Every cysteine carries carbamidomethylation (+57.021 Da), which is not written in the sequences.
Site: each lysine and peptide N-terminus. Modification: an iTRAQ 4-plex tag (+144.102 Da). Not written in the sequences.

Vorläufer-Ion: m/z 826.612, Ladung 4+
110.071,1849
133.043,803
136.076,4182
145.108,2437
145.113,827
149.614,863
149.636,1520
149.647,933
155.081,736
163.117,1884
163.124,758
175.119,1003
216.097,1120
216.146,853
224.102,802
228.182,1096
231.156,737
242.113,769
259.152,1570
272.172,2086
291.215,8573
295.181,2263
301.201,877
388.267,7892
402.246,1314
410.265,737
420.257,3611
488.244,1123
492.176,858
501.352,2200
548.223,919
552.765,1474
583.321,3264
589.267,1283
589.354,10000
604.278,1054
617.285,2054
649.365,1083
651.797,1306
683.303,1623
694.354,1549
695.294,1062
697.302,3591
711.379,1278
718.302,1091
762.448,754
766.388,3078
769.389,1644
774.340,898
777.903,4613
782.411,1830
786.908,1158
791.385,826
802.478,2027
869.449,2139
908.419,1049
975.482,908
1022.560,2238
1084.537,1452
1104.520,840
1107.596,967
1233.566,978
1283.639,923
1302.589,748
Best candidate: GKDPCEEECPGSSMGYM[Oxidation]SQSAQYEK
Estimated confidence: low
Other candidates: GKDPCEEECPGSSM[Oxidation]GYMSQSAQYEK, low
These differ only in where the modification sits.
Neutral mass: 3302.419 Da
Assignments for the leading candidate: b3 (589.354); y1 (291.215); imm Y (136.076); y2 (420.257); b9²⁺ (697.302); y3 (583.321); cleaved tag (145.108); b3²⁺ (295.181); y6 (869.449); b8²⁺ (617.285); y5 (782.411); y4-NH3 (694.354); b7²⁺ (552.765); y8 (1084.537); y2-H2O (402.246); y4 (711.379); b6²⁺ (488.244); internal SQ (216.097); b8 (1233.566); b6 (975.482); b11²⁺ (774.340); b7 (1104.520); imm C(cam) (133.043); internal PGS-H2O (224.102); internal PGS (242.113); internal PG (155.081)

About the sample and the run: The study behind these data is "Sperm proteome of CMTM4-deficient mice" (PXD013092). Species of origin: Mus musculus. Sample conditions: material: sperm; itraq mix: Cmtm4 knockout and wild type. Protein digestion was performed with trypsin. The mass spectrometer used for acquisition was Q Exactive.